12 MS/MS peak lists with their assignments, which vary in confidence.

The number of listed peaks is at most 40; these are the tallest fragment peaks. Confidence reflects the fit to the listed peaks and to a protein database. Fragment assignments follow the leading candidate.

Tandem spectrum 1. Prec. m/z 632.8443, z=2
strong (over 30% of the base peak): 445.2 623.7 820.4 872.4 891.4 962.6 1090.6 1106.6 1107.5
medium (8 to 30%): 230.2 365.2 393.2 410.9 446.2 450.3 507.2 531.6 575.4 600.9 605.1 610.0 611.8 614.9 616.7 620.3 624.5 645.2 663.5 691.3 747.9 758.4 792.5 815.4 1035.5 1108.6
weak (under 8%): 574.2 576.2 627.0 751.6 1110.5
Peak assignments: [(365.2, "a1"), (393.2, "b1"), (445.2, "y4"), (446.2, "y4 isotope"), (450.3, "b2"), (507.2, "b3"), (574.2, "y5"), (620.3, "b4"), (623.7, "precursor-H2O++"), (645.2, "y6"), (691.3, "b5"), (758.4, "y7"), (815.4, "y8"), (820.4, "b6"), (872.4, "y9"), (891.4, "b7"), (962.6, "b8"), (1090.6, "b9")]
Proposed peptide: [TMT6plex]-YGGLAEAAQR
Match confidence: 99%
Also possible: none in contention
Chemical formula: C52[13C]4H90N15[15N]O17
Monoisotopic mass: 1263.6774 Da
Precursor error: -2.7 ppm
Intensity explained: 62%
Taxon: Rattus norvegicus

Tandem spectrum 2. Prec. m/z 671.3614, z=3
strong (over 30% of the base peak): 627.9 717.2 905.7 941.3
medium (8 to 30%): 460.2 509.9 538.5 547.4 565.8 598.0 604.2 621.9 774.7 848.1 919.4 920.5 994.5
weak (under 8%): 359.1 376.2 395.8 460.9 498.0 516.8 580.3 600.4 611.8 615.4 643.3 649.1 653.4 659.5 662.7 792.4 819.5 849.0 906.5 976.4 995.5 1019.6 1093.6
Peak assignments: [(359.1, "b1"), (460.2, "b6++ or y6-H2O++"), (498.0, "y7++"), (509.9, "b7++"), (538.5, "b8++ or y8-H2O++"), (547.4, "y8++"), (580.3, "y5"), (611.8, "y9++"), (643.3, "b4"), (717.2, "b9++"), (774.7, "b10++"), (848.1, "b11++"), (905.7, "b12++"), (919.4, "b6"), (920.5, "b6 isotope"), (941.3, "b13++"), (994.5, "y7"), (995.5, "y7 isotope"), (1093.6, "y8")]
Proposed peptide: [TMT6plex]-EIGNFEVGK[TMT6plex]DFDAL
Match confidence: 99%
Also possible: none in contention
Chemical formula: C86[13C]8H144N18[15N]2O28
Monoisotopic mass: 2011.0668 Da
Precursor error: -2.2 ppm
Intensity explained: 58%
Taxon: Rattus norvegicus

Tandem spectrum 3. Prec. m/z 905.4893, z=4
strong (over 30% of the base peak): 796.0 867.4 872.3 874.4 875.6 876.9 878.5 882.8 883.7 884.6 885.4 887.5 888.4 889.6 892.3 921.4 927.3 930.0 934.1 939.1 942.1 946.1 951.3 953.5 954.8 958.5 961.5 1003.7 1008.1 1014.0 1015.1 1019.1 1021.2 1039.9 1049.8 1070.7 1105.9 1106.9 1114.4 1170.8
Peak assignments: no assignments
Proposed peptide: none found

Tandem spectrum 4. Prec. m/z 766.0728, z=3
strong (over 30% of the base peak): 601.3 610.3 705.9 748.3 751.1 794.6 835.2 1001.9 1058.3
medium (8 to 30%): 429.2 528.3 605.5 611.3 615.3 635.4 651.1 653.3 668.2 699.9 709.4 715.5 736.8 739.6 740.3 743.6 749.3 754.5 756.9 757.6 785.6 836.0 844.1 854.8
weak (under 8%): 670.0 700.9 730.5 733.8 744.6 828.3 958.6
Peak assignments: [(601.3, "b9++"), (610.3, "y5"), (651.1, "b10++"), (709.4, "y6"), (715.5, "b11++"), (751.1, "b12++"), (785.6, "b13-H2O++"), (794.6, "b13++"), (835.2, "b14-H2O++"), (844.1, "b14++"), (1001.9, "b17++"), (1058.3, "b18++")]
Proposed peptide: [TMT6plex]-GTQLLLDAC[Carbamidomethyl]VEASVPAFIY
Match confidence: 60%
Also possible: none in contention

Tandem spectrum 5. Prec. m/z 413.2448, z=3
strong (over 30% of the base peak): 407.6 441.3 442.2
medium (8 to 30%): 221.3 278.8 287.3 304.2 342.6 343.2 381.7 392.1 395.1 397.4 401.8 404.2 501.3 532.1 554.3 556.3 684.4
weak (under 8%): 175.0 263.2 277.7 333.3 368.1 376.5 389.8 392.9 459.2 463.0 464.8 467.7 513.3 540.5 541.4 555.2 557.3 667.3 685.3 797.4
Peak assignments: [(175.0, "y1"), (221.3, "y3++"), (277.7, "y4++"), (278.8, "b3++"), (304.2, "y2"), (342.6, "b4++"), (343.2, "b1"), (407.6, "precursor-H2O+++"), (441.3, "y3"), (532.1, "b7++"), (554.3, "y4"), (555.2, "y4 isotope"), (556.3, "b3"), (557.3, "b3 isotope"), (684.4, "b4"), (685.3, "b4 isotope"), (797.4, "b5")]
Proposed peptide: [TMT6plex]-LVNQLHER
Match confidence: 99%
Also possible: none in contention
Chemical formula: C51[13C]4H93N16[15N]O15
Monoisotopic mass: 1236.7142 Da
Precursor error: -1.3 ppm
Intensity explained: 61%
Taxon: Rattus norvegicus

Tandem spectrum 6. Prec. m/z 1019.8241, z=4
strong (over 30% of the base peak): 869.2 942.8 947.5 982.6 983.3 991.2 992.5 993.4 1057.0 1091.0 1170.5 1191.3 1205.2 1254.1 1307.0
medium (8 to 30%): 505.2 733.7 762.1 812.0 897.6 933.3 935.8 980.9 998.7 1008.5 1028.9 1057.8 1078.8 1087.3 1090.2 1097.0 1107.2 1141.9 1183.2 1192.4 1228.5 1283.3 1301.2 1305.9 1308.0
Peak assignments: [(505.2, "y2"), (733.7, "b9++"), (762.1, "b10++"), (869.2, "b12++"), (897.6, "y12++"), (933.3, "y13++"), (942.8, "b13++"), (947.5, "b20+++"), (982.6, "y14++"), (991.2, "b21+++"), (992.5, "y7"), (993.4, "y7 isotope"), (1028.9, "b22+++"), (1057.0, "b15++"), (1091.0, "b24+++"), (1097.0, "y16++ or b16-H2O++"), (1141.9, "b17++"), (1170.5, "y17++"), (1183.2, "b18-H2O++"), (1191.3, "b27+++"), (1254.1, "y28+++"), (1305.9, "y20++")]
Proposed peptide: [TMT6plex]-SFPFVSK[TMT6plex]TLGVDFIDVATK[TMT6plex]VMIGESVDEK[TMT6plex] at M+1
Match confidence: 99%
Also possible: none in contention
Chemical formula: C176[13C]16H308N36[15N]4O53S
Monoisotopic mass: 4074.2774 Da
Intensity explained: 63%
Taxon: Rattus norvegicus

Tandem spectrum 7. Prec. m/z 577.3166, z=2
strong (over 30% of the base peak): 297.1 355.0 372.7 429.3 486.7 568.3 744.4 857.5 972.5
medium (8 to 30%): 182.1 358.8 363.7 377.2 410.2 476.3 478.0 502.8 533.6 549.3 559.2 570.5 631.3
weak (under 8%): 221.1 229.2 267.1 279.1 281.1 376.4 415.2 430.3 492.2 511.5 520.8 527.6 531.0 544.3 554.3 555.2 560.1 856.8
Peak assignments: [(182.1, "y1"), (279.1, "y2-H2O"), (297.1, "y2"), (410.2, "y3"), (430.3, "b2"), (544.3, "b3"), (568.3, "precursor-H2O++"), (631.3, "b4"), (744.4, "b5"), (857.5, "b6"), (972.5, "b7")]
Proposed peptide: [TMT6plex]-SINSILDY
Match confidence: 99%
Also possible: none in contention
Chemical formula: C49[13C]4H85N10[15N]O17
Monoisotopic mass: 1152.6229 Da
Precursor error: -3.7 ppm
Intensity explained: 50%
Taxon: Rattus norvegicus

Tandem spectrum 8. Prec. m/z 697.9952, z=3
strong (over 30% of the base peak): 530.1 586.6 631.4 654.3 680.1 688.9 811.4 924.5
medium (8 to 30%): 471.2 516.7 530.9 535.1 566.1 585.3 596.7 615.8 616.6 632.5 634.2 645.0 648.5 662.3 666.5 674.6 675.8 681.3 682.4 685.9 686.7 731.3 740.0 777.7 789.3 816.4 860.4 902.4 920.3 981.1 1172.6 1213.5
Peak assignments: [(471.2, "y4"), (530.1, "b7++"), (586.6, "b8++"), (631.4, "y5"), (811.4, "b11++"), (816.4, "b5"), (920.3, "y7"), (924.5, "b13++"), (981.1, "b14++"), (1172.6, "b8")]
Proposed peptide: [TMT6plex]-C[Carbamidomethyl]NQIANELC[Carbamidomethyl]EC[Carbamidomethyl]PELL
Match confidence: 90%
Also possible: none in contention
Chemical formula: C83[13C]4H143N22[15N]O30S3
Monoisotopic mass: 2090.9638 Da
Precursor error: -0.0 ppm
Intensity explained: 30%
Taxon: Rattus norvegicus

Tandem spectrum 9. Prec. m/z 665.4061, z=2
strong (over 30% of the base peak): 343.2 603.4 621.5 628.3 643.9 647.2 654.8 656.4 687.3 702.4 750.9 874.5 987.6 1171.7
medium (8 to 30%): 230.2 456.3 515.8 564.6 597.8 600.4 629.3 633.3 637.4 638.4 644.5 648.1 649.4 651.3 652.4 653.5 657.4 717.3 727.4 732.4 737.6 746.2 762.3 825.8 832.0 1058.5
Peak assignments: [(343.2, "y3 or b1"), (456.3, "b2"), (603.4, "b3"), (628.3, "y6"), (629.3, "y6 isotope"), (656.4, "precursor-H2O++"), (702.4, "b4"), (727.4, "y7"), (874.5, "y8"), (987.6, "y9"), (1058.5, "b8")]
Proposed peptide: [TMT6plex]-ILFVPTSAPR
Match confidence: 99%
Also possible: none in contention
Chemical formula: C60[13C]4H105N14[15N]O15
Monoisotopic mass: 1328.8019 Da
Precursor error: -3.2 ppm
Intensity explained: 36%
Taxon: Rattus norvegicus

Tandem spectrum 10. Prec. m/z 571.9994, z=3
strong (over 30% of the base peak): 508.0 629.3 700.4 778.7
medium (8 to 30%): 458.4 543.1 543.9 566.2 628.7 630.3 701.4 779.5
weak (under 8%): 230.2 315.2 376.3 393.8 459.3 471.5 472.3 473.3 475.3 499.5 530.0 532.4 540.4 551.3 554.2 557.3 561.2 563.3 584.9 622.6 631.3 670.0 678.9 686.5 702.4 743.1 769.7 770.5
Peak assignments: [(376.3, "y1"), (458.4, "b2 or y2-NH3"), (475.3, "y2"), (508.0, "b7++"), (532.4, "y3"), (543.1, "y8++ or b8++"), (566.2, "precursor-H2O+++"), (628.7, "y10++"), (629.3, "y4"), (670.0, "b11++"), (686.5, "y11++"), (700.4, "y5"), (701.4, "y5 isotope")]
Proposed peptide: [TMT6plex]-IDGDRIDAPGVK[TMT6plex]
Match confidence: 99%
Also possible: none in contention
Chemical formula: C69[13C]8H130N18[15N]2O23
Monoisotopic mass: 1712.9827 Da
Precursor error: -3.7 ppm
Intensity explained: 64%
Taxon: Rattus norvegicus

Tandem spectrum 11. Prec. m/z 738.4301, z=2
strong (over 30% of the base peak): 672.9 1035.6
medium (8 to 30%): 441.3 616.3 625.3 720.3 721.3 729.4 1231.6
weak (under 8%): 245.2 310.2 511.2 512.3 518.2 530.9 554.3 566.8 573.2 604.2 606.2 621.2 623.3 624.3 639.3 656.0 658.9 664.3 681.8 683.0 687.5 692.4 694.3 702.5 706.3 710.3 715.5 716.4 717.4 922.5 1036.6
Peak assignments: [(245.2, "y2"), (441.3, "y4"), (554.3, "y5"), (729.4, "precursor-H2O++"), (922.5, "b6"), (1035.6, "b7"), (1036.6, "b7 isotope"), (1231.6, "b9")]
Proposed peptide: [TMT6plex]-EVVDSYLPVIL
Match confidence: 85%
Also possible: none in contention
Chemical formula: C67[13C]4H115N12[15N]O20
Monoisotopic mass: 1474.8486 Da
Precursor error: -2.0 ppm
Intensity explained: 32%
Taxon: Rattus norvegicus

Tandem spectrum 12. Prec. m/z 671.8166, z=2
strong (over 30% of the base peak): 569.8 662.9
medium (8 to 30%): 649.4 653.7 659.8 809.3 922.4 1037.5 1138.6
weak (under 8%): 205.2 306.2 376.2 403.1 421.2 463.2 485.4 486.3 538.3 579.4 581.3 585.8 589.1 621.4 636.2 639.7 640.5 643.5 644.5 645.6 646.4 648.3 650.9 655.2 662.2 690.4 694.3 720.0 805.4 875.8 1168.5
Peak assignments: [(205.2, "y1"), (306.2, "y2"), (403.1, "y3-H2O"), (421.2, "y3"), (486.3, "b2"), (621.4, "a3"), (649.4, "b3"), (662.9, "precursor-H2O++"), (694.3, "y5"), (809.3, "b4"), (922.4, "b5"), (1037.5, "b6"), (1138.6, "b7")]
Proposed peptide: [TMT6plex]-QQYC[Carbamidomethyl]LDTW
Match confidence: 99%
Also possible: none in contention
Chemical formula: C57[13C]4H88N13[15N]O18S
Monoisotopic mass: 1341.6226 Da
Precursor error: -3.0 ppm
Intensity explained: 52%
Taxon: Rattus norvegicus

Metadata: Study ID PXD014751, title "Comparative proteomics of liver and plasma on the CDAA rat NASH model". Sampled organism(s): Rattus norvegicus. Recorded for this sample: strain: Han Wistar (RjHan:WI); time: 12 weeks on diet; diet: CDAA and CSAA animals mixed in one TMT plex. Protease used: trypsin. Instrument = Orbitrap Fusion Lumos; fragmentation = CID. The fragment scans are low resolution (about ±0.5 m/z).